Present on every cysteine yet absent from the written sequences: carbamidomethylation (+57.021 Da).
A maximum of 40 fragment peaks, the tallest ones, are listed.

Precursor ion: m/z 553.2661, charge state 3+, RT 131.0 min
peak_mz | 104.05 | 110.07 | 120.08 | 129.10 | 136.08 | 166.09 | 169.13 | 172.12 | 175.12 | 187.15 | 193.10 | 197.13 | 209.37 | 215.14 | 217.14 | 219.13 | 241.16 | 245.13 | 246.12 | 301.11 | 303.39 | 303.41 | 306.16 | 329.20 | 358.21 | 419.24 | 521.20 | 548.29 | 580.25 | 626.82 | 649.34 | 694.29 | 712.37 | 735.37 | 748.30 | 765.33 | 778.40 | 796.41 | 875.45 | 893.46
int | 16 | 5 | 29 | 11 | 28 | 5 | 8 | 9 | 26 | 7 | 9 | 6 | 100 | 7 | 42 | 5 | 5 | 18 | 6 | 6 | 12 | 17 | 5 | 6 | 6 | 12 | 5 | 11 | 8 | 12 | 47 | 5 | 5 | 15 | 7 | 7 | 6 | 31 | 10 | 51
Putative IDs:
1. MLGYDNAPFTELMR	99%
Mods: none | Formula: C73H112N18O22S2 | Matched intensity: 58% | Backbone bonds with an ion: 10 of 13 | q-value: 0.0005
Peak annotations: 104.05 (immonium M), 120.08 (immonium F), 136.08 (immonium Y), 175.12 (y_1), 217.14 (a_2), 245.13 (b_2), 301.11 (internal DNA), 306.16 (y_2), 419.24 (y_3), 548.29 (y_4), 580.25 (b_5), 649.34 (y_5), 694.29 (b_6), 748.30 (b_7-NH3), 765.33 (b_7), 778.40 (y_6-H2O), 796.41 (y_6), 875.45 (y_7-H2O), 893.46 (y_7)

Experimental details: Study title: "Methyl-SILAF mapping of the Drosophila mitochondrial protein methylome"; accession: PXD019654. Sample: Drosophila melanogaster. Digest: trypsin. Fragmentation method: HCD.